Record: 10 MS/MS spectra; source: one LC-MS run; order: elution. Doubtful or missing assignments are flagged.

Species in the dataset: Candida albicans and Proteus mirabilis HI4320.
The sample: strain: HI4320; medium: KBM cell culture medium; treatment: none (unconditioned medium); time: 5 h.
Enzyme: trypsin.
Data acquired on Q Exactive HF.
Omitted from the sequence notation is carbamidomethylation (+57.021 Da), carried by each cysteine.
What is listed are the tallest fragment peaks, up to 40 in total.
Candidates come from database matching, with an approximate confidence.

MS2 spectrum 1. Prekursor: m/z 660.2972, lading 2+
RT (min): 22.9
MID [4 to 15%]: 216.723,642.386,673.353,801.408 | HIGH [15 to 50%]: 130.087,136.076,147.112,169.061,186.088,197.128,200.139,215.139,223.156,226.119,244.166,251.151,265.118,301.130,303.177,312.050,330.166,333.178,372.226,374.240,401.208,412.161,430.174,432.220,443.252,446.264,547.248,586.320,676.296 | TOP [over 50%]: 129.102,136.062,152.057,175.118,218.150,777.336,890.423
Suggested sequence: EYHLTEDEQR
Confidence: almost certain
Mods: none | Theoretical neutral mass: 1318.5790 Da | Precursor error: +0.7 ppm | Bond coverage: 7 of 9 | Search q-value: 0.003 | From protein: Conjugal transfer protein (taxB, B1VJ57) | Position in protein: 331-340
Labelled peaks: 136.076 -> imm Y, 175.118 -> y1+, 265.118 -> a2+, 303.177 -> y2+, 412.161 -> b3-H2O+, 430.174 -> b3+, 432.220 -> y3+, 547.248 -> y4+, 676.296 -> y5+, 777.336 -> y6+, 890.423 -> y7+
Likely co-fragmented peptide: GQEGM(+15.99)GASPDGVAK (2+), giving 147.112 -> y1+, 186.088 -> b2+, 218.150 -> y2+, 374.240 -> y4+, 586.320 -> y6+, 673.353 -> y7+, 801.408 -> y9+

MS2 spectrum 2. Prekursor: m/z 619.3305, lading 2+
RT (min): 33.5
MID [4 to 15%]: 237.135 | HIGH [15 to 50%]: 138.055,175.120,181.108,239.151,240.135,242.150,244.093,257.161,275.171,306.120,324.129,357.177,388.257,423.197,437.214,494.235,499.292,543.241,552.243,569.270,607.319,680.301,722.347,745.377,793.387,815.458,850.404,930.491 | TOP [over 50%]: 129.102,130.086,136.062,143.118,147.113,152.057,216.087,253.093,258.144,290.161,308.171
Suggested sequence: AVHDALDQLQK
Confidence: almost certain
Mods: none | Theoretical neutral mass: 1236.6463 Da | Precursor error: +0.2 ppm | Bond coverage: 8 of 10 | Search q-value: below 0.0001 | From protein: Glutamate decarboxylase (gadB, B4EWN7) | Position in protein: 217-227
Labelled peaks: 129.102 -> y1-H2O+, 130.086 -> y1-NH3+, 143.118 -> a2+, 147.113 -> y1+, 237.135 -> internal VH, 242.150 -> internal QL, 244.093 -> internal DQ, 253.093 -> internal HD, 257.161 -> y2-H2O+, 258.144 -> y2-NH3+, 275.171 -> y2+, 290.161 -> b3-H2O+, 308.171 -> b3+, 324.129 -> internal HDA, 357.177 -> internal LDQ, 388.257 -> y3+, 423.197 -> b4+, 437.214 -> internal HDAL, 494.235 -> b5+, 499.292 -> y4-NH3+, 607.319 -> b6+, 722.347 -> b7+, 815.458 -> y7+, 850.404 -> b8+, 930.491 -> y8+

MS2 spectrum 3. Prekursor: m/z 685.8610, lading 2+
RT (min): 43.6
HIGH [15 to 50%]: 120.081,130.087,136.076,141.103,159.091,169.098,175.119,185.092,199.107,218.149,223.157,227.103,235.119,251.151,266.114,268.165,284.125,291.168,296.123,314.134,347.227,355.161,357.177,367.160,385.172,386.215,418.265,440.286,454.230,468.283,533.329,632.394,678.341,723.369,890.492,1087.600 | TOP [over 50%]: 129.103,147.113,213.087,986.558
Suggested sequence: APDTPEQVSVTVK
Confidence: almost certain
Mods: none | Theoretical neutral mass: 1369.7089 Da | Precursor error: -1.1 ppm | Bond coverage: 7 of 12 | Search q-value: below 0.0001 | From protein: Argininosuccinate synthase (argG, B4F1G8) | Position in protein: 216-228
Labelled peaks: 129.103 -> y1-H2O+, 130.087 -> y1-NH3+, 141.103 -> a2+, 147.113 -> y1+, 169.098 -> b2+, 266.114 -> b3-H2O+, 284.125 -> b3+, 296.123 -> internal PDT-H2O, 314.134 -> internal PDT, 347.227 -> y3+, 355.161 -> internal PEQ, 357.177 -> a4+, 367.160 -> b4-H2O+, 385.172 -> b4+, 454.230 -> internal PEQV, 533.329 -> y5+, 632.394 -> y6+, 986.558 -> y9+, 1087.600 -> y10+

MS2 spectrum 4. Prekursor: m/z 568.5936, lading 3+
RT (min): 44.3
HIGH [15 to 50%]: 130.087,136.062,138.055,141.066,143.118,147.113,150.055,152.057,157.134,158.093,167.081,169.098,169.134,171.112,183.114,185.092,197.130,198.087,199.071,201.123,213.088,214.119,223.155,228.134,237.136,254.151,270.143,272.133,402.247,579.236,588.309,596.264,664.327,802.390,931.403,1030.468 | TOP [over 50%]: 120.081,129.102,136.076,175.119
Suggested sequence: EMAHQQIGM(+15.99)EMLNR
Confidence: about even
Other candidates: EMAHQQIGMEM(+15.99)LNR, less likely
The site of the modification is ambiguous.
Labelled peaks under the best match: 158.093 -> y1-NH3+, 175.119 -> y1+, 272.133 -> y2-NH3+, 402.247 -> y3+, 579.236 -> b5-H2O+, 802.390 -> y7-CH4SO+

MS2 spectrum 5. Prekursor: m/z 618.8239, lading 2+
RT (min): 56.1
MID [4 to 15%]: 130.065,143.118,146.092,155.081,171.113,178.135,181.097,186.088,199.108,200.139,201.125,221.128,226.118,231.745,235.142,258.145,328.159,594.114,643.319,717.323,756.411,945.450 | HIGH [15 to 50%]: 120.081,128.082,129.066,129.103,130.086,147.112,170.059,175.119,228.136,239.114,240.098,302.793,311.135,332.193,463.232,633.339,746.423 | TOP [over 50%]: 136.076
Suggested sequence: QQAYIGLMGQK
Confidence: almost certain
Mods: none | Theoretical neutral mass: 1235.6332 Da | Precursor error: +0.0 ppm | Bond coverage: 6 of 10 | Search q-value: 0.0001 | From protein: Porphyrin biosynthesis protein (hemY, B4F1X0) | Position in protein: 229-239
Labelled peaks: 129.103 -> y1-H2O+, 130.086 -> y1-NH3+, 136.076 -> imm Y, 143.118 -> internal IG-CO, 147.112 -> y1+, 171.113 -> internal IG, 186.088 -> internal GQ, 239.114 -> b2-H2O+, 240.098 -> b2-NH3+, 258.145 -> y2-NH3+, 311.135 -> b3-NH3+, 328.159 -> b3+, 332.193 -> y3+, 463.232 -> y4+, 633.339 -> y6+, 643.319 -> b6-H2O+, 746.423 -> y7+, 945.450 -> b9-NH3+

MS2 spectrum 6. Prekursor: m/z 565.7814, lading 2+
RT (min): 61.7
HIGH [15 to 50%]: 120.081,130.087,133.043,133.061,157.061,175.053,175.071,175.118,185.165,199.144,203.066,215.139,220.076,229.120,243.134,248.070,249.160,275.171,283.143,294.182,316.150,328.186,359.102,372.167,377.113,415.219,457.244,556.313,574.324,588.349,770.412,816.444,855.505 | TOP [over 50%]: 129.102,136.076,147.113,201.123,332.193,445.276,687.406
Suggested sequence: CSEVVVYFK
Confidence: almost certain
Mods: only the fixed ones | Theoretical neutral mass: 1129.5478 Da | Precursor error: +0.4 ppm | Bond coverage: 6 of 8 | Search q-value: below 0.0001 | From protein: Glucose-6-phosphate 1-dehydrogenase (zwf, B4EVU4) | Position in protein: 345-353
Labelled peaks: 120.081 -> imm F, 129.102 -> y1-H2O+, 130.087 -> y1-NH3+, 133.043 -> a1+, 136.076 -> imm Y, 147.113 -> y1+, 220.076 -> a2+, 248.070 -> b2+, 294.182 -> y2+, 328.186 -> internal EVV, 359.102 -> b3-H2O+, 377.113 -> b3+, 415.219 -> internal SEVV, 457.244 -> y3+, 556.313 -> y4+
Likely co-fragmented peptide: SDLELELGGAK (2+), giving 203.066 -> b2+, 275.171 -> y3+, 316.150 -> b3+, 332.193 -> y4+, 445.276 -> y5+, 574.324 -> y6+, 687.406 -> y7+, 816.444 -> y8+

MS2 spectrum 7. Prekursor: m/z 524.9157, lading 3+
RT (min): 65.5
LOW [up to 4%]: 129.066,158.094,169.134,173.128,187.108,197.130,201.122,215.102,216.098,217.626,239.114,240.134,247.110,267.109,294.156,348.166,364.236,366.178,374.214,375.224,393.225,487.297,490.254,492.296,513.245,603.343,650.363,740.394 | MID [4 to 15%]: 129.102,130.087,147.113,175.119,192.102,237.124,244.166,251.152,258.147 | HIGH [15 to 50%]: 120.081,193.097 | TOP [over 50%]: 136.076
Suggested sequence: GYYTNSFHLDVEK
Confidence: highly likely
Mods: none | Theoretical neutral mass: 1571.7256 Da | Precursor error: -0.2 ppm | Bond coverage: 4 of 12 | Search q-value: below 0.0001 | From protein: Anaerobic ribonucleoside-triphosphate reductase (nrdD, B4F2L8) | Position in protein: 571-583
Labelled peaks: 120.081 -> imm F, 129.102 -> y1-H2O+, 130.087 -> y1-NH3+, 136.076 -> imm Y, 147.113 -> y1+, 187.108 -> internal DV-CO, 193.097 -> a2+, 215.102 -> internal DV, 216.098 -> internal TN, 251.152 -> internal HL, 258.147 -> y2-H2O+, 366.178 -> internal HLD, 375.224 -> y3+, 490.254 -> y4+, 513.245 -> internal FHLD, 740.394 -> y6+
Likely co-fragmented peptide: GVHVVTVNDYLAQR (3+), giving 175.119 -> y1+, 294.156 -> b3+, 374.214 -> y3+, 393.225 -> b4+, 487.297 -> y4+, 492.296 -> b5+, 650.363 -> y5+

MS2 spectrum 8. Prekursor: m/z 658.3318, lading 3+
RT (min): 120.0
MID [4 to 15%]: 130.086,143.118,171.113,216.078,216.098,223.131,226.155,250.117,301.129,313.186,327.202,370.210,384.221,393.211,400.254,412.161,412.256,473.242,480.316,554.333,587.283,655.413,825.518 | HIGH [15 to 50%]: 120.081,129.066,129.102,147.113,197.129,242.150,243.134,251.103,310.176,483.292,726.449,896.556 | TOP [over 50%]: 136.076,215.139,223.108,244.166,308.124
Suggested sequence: EIIEYHNFQLVNYYK
Confidence: highly likely
Mods: none | Theoretical neutral mass: 1971.9731 Da | Precursor error: +0.3 ppm | Bond coverage: 5 of 14 | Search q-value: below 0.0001 | From protein: Adenylosuccinate synthetase (purA, B4F271) | Position in protein: 164-178
Labelled peaks: 120.081 -> imm F, 129.102 -> y1-H2O+, 130.086 -> y1-NH3+, 136.076 -> imm Y, 147.113 -> y1+, 215.139 -> a2+, 243.134 -> b2+, 310.176 -> y2+, 327.202 -> internal LVN, 473.242 -> y3+, 587.283 -> y4+
Likely co-fragmented peptide: SYGLAVAALAGVPK (2+), giving 244.166 -> y2+, 251.103 -> b2+, 308.124 -> b3+, 400.254 -> y4+, 655.413 -> y7+, 726.449 -> y8+, 825.518 -> y9+, 896.556 -> y10+

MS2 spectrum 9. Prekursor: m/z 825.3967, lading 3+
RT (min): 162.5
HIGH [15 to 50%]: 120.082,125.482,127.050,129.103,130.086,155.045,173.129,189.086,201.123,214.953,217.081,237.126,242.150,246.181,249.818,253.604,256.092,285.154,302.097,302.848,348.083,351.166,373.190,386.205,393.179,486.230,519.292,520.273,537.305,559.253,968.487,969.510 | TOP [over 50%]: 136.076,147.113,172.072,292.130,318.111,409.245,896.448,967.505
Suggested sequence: GNLTYQLSEEGDTVADMLQYVK
Confidence: highly likely
Mods: none | Theoretical neutral mass: 2473.1683 Da | Precursor error: -0.0 ppm | Bond coverage: 9 of 21 | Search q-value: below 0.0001 | From protein: Biosynthetic arginine decarboxylase (speA, B4F1A4) | Position in protein: 569-590
Labelled peaks: 129.103 -> y1-H2O+, 130.086 -> y1-NH3+, 136.076 -> imm Y, 147.113 -> y1+, 155.045 -> b2-NH3+, 172.072 -> b2+, 173.129 -> internal LS-CO, 189.086 -> internal SE-CO, 201.123 -> internal LS, 217.081 -> internal SE, 242.150 -> internal QL, 246.181 -> y2+, 285.154 -> b3+, 292.130 -> internal YQ, 302.097 -> internal EGD, 318.111 -> internal ADM, 373.190 -> internal MLQ, 386.205 -> b4+, 393.179 -> internal TYQ, 409.245 -> y3+, 519.292 -> y4-H2O+, 520.273 -> y4-NH3+, 537.305 -> y4+, 896.448 -> y7+, 967.505 -> y8+

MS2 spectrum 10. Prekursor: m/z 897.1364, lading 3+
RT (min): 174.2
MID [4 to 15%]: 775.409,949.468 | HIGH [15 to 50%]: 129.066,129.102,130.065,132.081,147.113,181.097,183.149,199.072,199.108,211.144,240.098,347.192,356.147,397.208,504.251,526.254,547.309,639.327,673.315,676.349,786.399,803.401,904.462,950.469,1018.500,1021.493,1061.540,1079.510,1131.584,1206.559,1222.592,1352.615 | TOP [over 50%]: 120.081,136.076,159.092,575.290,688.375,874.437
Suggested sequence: KPEELLTSYPTWLLNEVESLAEK
Confidence: highly likely
Mods: none | Theoretical neutral mass: 2688.3898 Da | Precursor error: -0.9 ppm | Bond coverage: 9 of 22 | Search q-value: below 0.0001 | From protein: Ferrous iron transport protein B (feoB, B4EZM3) | Position in protein: 172-194
Labelled peaks: 129.102 -> y1-H2O+, 136.076 -> imm Y, 147.113 -> y1+, 159.092 -> imm W, 347.192 -> y3+, 356.147 -> internal PEE, 547.309 -> y5+, 676.349 -> y6+, 775.409 -> y7+, 904.462 -> y8+, 949.468 -> b16-NH3++, 1018.500 -> y9+, 1061.540 -> b9+, 1131.584 -> y10+